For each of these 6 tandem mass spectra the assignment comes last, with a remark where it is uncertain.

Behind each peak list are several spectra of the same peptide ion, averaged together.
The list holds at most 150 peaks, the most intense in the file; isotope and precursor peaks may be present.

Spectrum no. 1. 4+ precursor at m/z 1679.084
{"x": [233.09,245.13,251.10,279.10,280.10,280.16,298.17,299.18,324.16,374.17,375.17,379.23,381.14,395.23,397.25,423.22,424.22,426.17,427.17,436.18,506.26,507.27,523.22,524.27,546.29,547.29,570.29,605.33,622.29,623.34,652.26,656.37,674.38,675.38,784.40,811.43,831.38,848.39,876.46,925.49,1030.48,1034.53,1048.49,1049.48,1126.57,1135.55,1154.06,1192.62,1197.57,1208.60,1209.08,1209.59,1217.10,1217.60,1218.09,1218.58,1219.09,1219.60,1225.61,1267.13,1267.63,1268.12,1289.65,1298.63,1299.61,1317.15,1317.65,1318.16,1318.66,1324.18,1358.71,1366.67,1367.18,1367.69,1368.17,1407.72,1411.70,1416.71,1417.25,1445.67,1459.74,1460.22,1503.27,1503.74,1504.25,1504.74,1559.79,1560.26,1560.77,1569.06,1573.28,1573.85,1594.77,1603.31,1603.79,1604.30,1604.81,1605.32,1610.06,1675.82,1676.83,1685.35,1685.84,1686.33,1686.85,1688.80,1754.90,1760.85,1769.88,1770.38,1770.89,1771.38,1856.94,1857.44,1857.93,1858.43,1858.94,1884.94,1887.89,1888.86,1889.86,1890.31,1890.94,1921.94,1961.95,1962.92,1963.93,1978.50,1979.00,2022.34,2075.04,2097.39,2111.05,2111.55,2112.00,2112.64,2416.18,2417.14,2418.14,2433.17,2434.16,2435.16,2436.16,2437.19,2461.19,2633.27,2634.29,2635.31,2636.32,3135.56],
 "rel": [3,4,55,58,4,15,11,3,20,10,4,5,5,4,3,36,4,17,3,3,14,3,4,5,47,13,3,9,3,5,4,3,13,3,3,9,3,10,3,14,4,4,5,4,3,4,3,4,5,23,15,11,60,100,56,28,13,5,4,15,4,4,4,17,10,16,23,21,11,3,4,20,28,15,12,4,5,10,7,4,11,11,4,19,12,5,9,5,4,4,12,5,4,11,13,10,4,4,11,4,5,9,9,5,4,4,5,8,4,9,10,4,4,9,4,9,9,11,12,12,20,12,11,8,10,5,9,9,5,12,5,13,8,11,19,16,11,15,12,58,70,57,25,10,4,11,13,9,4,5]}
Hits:
1) DYFPEPVTVSWNSGALTSGVHTFPAVLQSSGLYSLSSVVTVPSSSLGTQTYIC(+57.02)NVNHKPSNTK (prob. 0.90)
Fragment matches: {"546.29": "y5", "674.38": "y6 +K", "811.43": "y7 +H", "925.49": "y8 +N", "1298.63": "y11 +C(+57.02)NV", "1411.70": "y12 +I", "1675.82": "y14 +TY", "1961.95": "y17 +GTQ", "2075.04": "y18 +L", "2433.17": "y22", "1217.10": "y22²⁺", "2633.27": "y24 +TV", "1317.15": "y24²⁺", "1366.67": "y25²⁺ +V", "1459.74": "y27²⁺ +SV", "1503.27": "y28²⁺ +S", "1559.79": "y29²⁺ +L", "1603.31": "y30²⁺ +S", "1769.88": "y33²⁺ +GLY", "1856.94": "y35²⁺ +SS", "2111.05": "y40²⁺", "1407.72": "y40³⁺", "279.10": "b2 +DY", "426.17": "b3 +F", "523.22": "b4 +P", "652.26": "b5 +E", "848.39": "b7 +PV", "1048.49": "b9 +TV", "1135.55": "b10 +S", "1754.90": "b33²⁺", "656.37": "y6-H2O", "1887.89": "y16-NH3", "2416.18": "y22-NH3", "1208.60": "y22-NH3²⁺", "1594.77": "y30-NH3²⁺", "1760.85": "y33-H2O²⁺", "3135.56": "y60-H2O²⁺", "1030.48": "b9-H2O", "1889.86": "b36-NH3²⁺", "251.10": "a2", "245.13": "int FP", "280.16": "int PVT-H2O", "298.17": "int PVT", "324.16": "int PEP", "374.17": "int FPE", "397.25": "int PVTV", "423.22": "int PEPV", "506.26": "int QTYI", "524.27": "int PEPVT", "623.34": "int PEPVTV", "280.10": "b2 13C", "299.18": "int PVT 13C", "375.17": "int FPE 13C", "424.22": "int PEPV 13C", "427.17": "b3 13C", "507.27": "int QTYI 13C", "547.29": "y5 13C", "675.38": "y6 13C", "1049.48": "b9 13C", "1209.08": "y22-NH3²⁺ 13C", "1209.59": "y22-NH3²⁺ 13C2", "1217.60": "y22²⁺ 13C", "1218.09": "y22²⁺ 13C2", "1218.58": "y22²⁺ 13C3", "1299.61": "y11 13C", "1317.65": "y24²⁺ 13C", "1318.16": "y24²⁺ 13C2", "1318.66": "y24²⁺ 13C3", "1367.18": "y25²⁺ 13C", "1367.69": "y25²⁺ 13C2", "1368.17": "y25²⁺ 13C3", "1460.22": "y27²⁺ 13C", "1560.26": "y29²⁺ 13C", "1560.77": "y29²⁺ 13C2", "1603.79": "y30²⁺ 13C", "1604.30": "y30²⁺ 13C2", "1604.81": "y30²⁺ 13C3", "1676.83": "y14 13C", "1770.38": "y33²⁺ 13C", "1770.89": "y33²⁺ 13C2", "1771.38": "y33²⁺ 13C3", "1857.44": "y35²⁺ 13C", "1857.93": "y35²⁺ 13C2", "1858.43": "y35²⁺ 13C3", "2111.55": "y40²⁺ 13C", "2434.16": "y22 13C", "2435.16": "y22 13C2", "2436.16": "y22 13C3", "2634.29": "y24 13C", "2635.31": "y24 13C2", "2636.32": "y24 13C3"}

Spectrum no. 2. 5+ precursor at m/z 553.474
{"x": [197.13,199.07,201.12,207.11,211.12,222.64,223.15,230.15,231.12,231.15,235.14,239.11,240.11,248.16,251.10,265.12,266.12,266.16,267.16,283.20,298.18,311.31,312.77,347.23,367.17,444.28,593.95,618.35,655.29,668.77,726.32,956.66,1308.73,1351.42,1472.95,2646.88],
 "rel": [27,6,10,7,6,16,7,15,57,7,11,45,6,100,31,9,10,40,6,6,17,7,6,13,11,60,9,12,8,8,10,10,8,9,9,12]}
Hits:
1) ADYEK(+15.99)HKVYAC(+57.02)EVTHQGLSSPVTK (prob. 0.60)
Fragment matches: {"248.16": "y2 +TK", "347.23": "y3 +V", "444.28": "y4 +P", "222.64": "y4²⁺", "266.16": "y5²⁺ +S", "618.35": "y6 +S", "230.15": "y2-H2O", "197.13": "int PV", "201.12": "int VT", "211.12": "int TH-CO", "239.11": "int TH", "266.12": "int HQ", "298.18": "int PVT", "367.17": "int THQ", "223.15": "y4²⁺ 13C", "240.11": "int TH 13C"}

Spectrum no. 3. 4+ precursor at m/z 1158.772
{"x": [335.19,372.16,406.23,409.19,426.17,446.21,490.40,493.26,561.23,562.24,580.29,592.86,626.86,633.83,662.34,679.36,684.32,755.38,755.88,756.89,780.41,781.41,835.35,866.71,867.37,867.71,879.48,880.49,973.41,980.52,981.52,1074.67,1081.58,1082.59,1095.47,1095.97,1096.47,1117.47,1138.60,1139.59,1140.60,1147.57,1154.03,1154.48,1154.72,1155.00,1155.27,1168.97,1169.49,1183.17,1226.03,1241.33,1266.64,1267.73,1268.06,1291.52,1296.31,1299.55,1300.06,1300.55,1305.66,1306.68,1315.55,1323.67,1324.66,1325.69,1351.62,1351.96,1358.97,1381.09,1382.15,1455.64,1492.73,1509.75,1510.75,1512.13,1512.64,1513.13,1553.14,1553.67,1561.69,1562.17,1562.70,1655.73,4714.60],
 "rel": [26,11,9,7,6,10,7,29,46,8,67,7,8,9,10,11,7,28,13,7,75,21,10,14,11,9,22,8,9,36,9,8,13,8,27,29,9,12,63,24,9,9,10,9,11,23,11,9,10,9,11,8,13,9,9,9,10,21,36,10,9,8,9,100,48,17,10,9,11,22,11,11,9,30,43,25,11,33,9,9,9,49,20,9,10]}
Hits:
1) VTNMDPADTATYYC(+57.02)ARDMIFN(+0.98)FYFDVWGQGTTVTVSSASTK (prob. 0.75)
2) VTNMDPADTATYYC(+57.02)ARDMIFNFYFDVWGQ(+0.98)GTTVTVSSASTK (prob. 0.15)
Fragment matches (top candidate): {"335.19": "y3 +STK", "406.23": "y4 +A", "493.26": "y5 +S", "580.29": "y6 +S", "679.36": "y7 +V", "780.41": "y8 +T", "879.48": "y9 +V", "980.52": "y10 +T", "1081.58": "y11 +T", "1138.60": "y12 +G", "1266.64": "y13 +Q", "633.83": "y13²⁺", "1323.67": "y14 +G", "662.34": "y14²⁺", "1509.75": "y15 +W", "755.38": "y15²⁺", "446.21": "b4", "561.23": "b5 +D", "1117.47": "b11", "973.41": "b17²⁺", "1095.47": "b19²⁺ +MI", "1562.17": "b26²⁺", "1305.66": "y14-H2O", "1492.73": "y15-NH3", "1291.52": "b22-NH3²⁺", "1553.14": "b26-H2O²⁺", "372.16": "int WGQ", "426.17": "int N(+0.98)FY", "562.24": "b5 13C", "755.88": "y15²⁺ 13C", "781.41": "y8 13C", "880.49": "y9 13C", "981.52": "y10 13C", "1082.59": "y11 13C", "1095.97": "b19²⁺ 13C", "1096.47": "b19²⁺ 13C2", "1139.59": "y12 13C", "1140.60": "y12 13C2", "1306.68": "y14-H2O 13C", "1324.66": "y14 13C", "1510.75": "y15 13C", "1553.67": "b26-H2O²⁺ 13C"}

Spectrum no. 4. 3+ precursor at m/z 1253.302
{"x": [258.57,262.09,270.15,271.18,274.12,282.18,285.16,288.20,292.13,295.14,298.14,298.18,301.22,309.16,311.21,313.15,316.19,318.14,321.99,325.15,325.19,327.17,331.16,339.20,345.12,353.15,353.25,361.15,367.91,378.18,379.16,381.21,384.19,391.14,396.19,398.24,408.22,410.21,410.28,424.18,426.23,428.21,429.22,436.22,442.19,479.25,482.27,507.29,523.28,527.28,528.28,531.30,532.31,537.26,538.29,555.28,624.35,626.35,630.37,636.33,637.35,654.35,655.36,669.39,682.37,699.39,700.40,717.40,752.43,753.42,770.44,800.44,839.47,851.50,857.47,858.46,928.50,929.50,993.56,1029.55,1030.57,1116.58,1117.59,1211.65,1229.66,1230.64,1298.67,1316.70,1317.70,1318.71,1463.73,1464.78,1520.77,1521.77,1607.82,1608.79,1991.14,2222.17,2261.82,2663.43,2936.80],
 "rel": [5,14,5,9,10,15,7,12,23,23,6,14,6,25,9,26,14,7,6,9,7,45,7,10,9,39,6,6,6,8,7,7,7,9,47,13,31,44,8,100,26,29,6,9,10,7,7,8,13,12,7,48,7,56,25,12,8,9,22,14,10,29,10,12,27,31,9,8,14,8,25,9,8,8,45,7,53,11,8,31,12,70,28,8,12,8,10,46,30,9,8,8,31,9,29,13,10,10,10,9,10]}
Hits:
1) ESGPALVKPTQTLTLTC(+57.02)TFSGFSLSTAGM(+57.02)SVGWIR (prob. 0.60)
Fragment matches: {"288.20": "y2 +IR", "531.30": "y4 +GW", "630.37": "y5 +V", "717.40": "y6 +S", "442.19": "b5", "555.28": "b6 +L", "654.35": "b7 +V", "271.18": "y2-NH3", "699.39": "y6-H2O", "1116.58": "y10-H2O", "1608.79": "y15-NH3", "353.15": "b4-H2O", "424.18": "b5-H2O", "537.26": "b6-H2O", "636.33": "b7-H2O", "482.27": "b10-NH3²⁺", "527.28": "a6", "626.35": "a7", "274.12": "int FSG-H2O", "282.18": "int PAL", "292.13": "int FSG", "298.18": "int TLT-H2O", "309.16": "int PTQ-H2O", "313.15": "int SGPA", "316.19": "int TLT", "327.17": "int PTQ", "331.16": "int TQT", "339.20": "int GPAL", "379.16": "int SGFS", "428.21": "int PTQT", "429.22": "int PTQT 13C", "528.28": "a6 13C", "532.31": "y4 13C", "655.36": "b7 13C", "700.40": "y6-H2O 13C", "1117.59": "y10-H2O 13C"}

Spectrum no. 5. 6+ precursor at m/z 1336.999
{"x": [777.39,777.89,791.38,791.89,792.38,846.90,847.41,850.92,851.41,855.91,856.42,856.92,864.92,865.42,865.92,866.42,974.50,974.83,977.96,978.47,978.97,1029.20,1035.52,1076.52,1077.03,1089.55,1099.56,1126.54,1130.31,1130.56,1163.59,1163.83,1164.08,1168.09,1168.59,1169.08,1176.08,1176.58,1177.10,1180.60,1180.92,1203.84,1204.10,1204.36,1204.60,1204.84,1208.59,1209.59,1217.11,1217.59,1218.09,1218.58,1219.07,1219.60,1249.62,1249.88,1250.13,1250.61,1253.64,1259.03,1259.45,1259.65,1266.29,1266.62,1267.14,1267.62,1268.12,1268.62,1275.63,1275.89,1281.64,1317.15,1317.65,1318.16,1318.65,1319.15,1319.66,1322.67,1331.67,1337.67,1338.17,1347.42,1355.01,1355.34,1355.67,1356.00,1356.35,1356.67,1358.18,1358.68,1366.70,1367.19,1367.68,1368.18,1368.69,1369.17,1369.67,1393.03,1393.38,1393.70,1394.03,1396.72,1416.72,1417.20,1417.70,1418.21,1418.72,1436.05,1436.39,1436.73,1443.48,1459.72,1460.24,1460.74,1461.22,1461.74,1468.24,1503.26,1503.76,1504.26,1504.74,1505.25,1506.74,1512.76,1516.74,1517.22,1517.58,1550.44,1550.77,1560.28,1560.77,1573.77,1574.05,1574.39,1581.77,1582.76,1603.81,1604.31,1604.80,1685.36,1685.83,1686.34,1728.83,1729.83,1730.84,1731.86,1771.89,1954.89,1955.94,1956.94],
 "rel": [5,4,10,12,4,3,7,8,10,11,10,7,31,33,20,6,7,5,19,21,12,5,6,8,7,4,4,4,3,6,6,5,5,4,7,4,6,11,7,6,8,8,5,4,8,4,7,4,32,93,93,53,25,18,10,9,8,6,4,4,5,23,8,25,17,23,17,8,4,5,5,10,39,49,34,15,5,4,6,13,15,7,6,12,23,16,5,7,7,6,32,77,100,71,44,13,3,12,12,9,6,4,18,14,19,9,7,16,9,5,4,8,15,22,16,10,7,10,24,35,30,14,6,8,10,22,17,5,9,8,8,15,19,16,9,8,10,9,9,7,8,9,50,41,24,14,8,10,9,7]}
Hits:
1) STSGGTAALGC(+57.02)LVKDYFPEPVTVSWNSGALTSGVHTFPAVLQSSGLYSLSSVVTVPSSSLGTQ(+0.98)TYIC(+57.02)NVNHKPSNTK (prob. 0.35)
2) STSGGTAALGC(+57.02)LVKDYFPEPVTVSWNSGALTSGVHTFPAVLQSSGLYSLSSVVTVPSSSLGTQTYIC(+57.02)N(+0.98)VNHKPSNTK (prob. 0.20)
3) STSGGTAALGC(+57.02)LVKDYFPEPVTVSWNSGALTSGVHTFPAVLQSSGLYSLSSVVTVPSSSLGTQTYIC(+57.02)NVN(+0.98)HKPSNTK (prob. 0.20)
4) STSGGTAALGC(+57.02)LVKDYFPEPVTVSWNSGALTSGVHTFPAVLQ(+0.98)SSGLYSLSSVVTVPSSSLGTQTYIC(+57.02)NVNHKPSNTK (prob. 0.05)
Fragment matches (top candidate): {"1217.59": "y22²⁺", "1317.65": "y24²⁺ +TV", "1367.19": "y25²⁺ +V", "1416.72": "y26²⁺ +V", "1503.76": "y28²⁺ +SS", "1560.28": "y29²⁺ +L", "1603.81": "y30²⁺ +S", "1685.36": "y31²⁺ +Y", "1180.60": "y33³⁺ +GL", "1076.52": "b12", "1581.77": "b16", "791.38": "b16²⁺", "1728.83": "b17 +F", "864.92": "b17²⁺", "1954.89": "b19 +PE", "977.96": "b19²⁺", "1126.54": "b22²⁺ +PVT", "1176.08": "b23²⁺ +V", "1355.01": "b40³⁺", "1208.59": "y22-H2O²⁺", "1358.18": "y25-H2O²⁺", "855.91": "b17-H2O²⁺", "1468.24": "b29-H2O²⁺", "791.89": "b16²⁺ 13C", "792.38": "b16²⁺ 13C2", "856.42": "b17-H2O²⁺ 13C", "856.92": "b17-H2O²⁺ 13C2", "865.42": "b17²⁺ 13C", "865.92": "b17²⁺ 13C2", "866.42": "b17²⁺ 13C3", "978.47": "b19²⁺ 13C", "978.97": "b19²⁺ 13C2", "1176.58": "b23²⁺ 13C", "1180.92": "y33³⁺ 13C", "1218.09": "y22²⁺ 13C", "1218.58": "y22²⁺ 13C2", "1219.07": "y22²⁺ 13C3", "1318.16": "y24²⁺ 13C", "1318.65": "y24²⁺ 13C2", "1319.15": "y24²⁺ 13C3", "1355.34": "b40³⁺ 13C", "1355.67": "b40³⁺ 13C2", "1356.00": "b40³⁺ 13C3", "1358.68": "y25-H2O²⁺ 13C", "1367.68": "y25²⁺ 13C", "1368.18": "y25²⁺ 13C2", "1368.69": "y25²⁺ 13C3", "1417.20": "y26²⁺ 13C", "1417.70": "y26²⁺ 13C2", "1418.21": "y26²⁺ 13C3", "1504.26": "y28²⁺ 13C", "1560.77": "y29²⁺ 13C", "1582.76": "b16 13C", "1604.31": "y30²⁺ 13C", "1604.80": "y30²⁺ 13C2", "1685.83": "y31²⁺ 13C", "1686.34": "y31²⁺ 13C2", "1729.83": "b17 13C", "1730.84": "b17 13C2", "1731.86": "b17 13C3"}

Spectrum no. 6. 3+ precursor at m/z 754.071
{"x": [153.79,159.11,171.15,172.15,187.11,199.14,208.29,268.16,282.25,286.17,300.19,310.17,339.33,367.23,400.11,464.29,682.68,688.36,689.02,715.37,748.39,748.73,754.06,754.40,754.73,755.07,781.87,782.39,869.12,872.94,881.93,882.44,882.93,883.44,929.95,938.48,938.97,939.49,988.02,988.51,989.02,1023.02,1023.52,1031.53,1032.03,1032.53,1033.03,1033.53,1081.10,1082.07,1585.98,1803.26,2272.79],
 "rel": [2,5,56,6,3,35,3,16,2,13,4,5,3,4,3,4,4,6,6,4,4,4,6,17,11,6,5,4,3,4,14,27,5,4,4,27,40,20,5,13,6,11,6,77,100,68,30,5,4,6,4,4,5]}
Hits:
1) VVSVLTVLHQDW(+15.99)LNGK(+15.99)EYK (prob. 0.55)
2) VVSVLTVLH(+15.99)QDWLNGK(+15.99)EYK (prob. 0.30)
Fragment matches (top candidate): {"310.17": "y2 +YK", "781.87": "y12²⁺", "881.93": "y14²⁺ +TV", "938.48": "y15²⁺ +L", "988.02": "y16²⁺ +V", "1031.53": "y17²⁺ +S", "199.14": "b2 +VV", "286.17": "b3 +S", "872.94": "y14-H2O²⁺", "929.95": "y15-NH3²⁺", "1023.02": "y17-NH3²⁺", "268.16": "b3-H2O", "367.23": "b4-H2O", "171.15": "a2", "748.39": "p-NH3³⁺", "754.06": "p³⁺", "159.11": "int VS-CO", "187.11": "int VS", "300.19": "int SVL", "172.15": "a2 13C", "748.73": "p-NH3³⁺ 13C", "754.40": "p³⁺ 13C", "754.73": "p³⁺ 13C2", "755.07": "p³⁺ 13C3", "782.39": "y12²⁺ 13C", "882.44": "y14²⁺ 13C", "882.93": "y14²⁺ 13C2", "883.44": "y14²⁺ 13C3", "938.97": "y15²⁺ 13C", "939.49": "y15²⁺ 13C2", "1023.52": "y17-NH3²⁺ 13C", "1032.03": "y17²⁺ 13C", "1032.53": "y17²⁺ 13C2", "1033.03": "y17²⁺ 13C3"}

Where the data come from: Tandem mass spectra were obtained by HCD.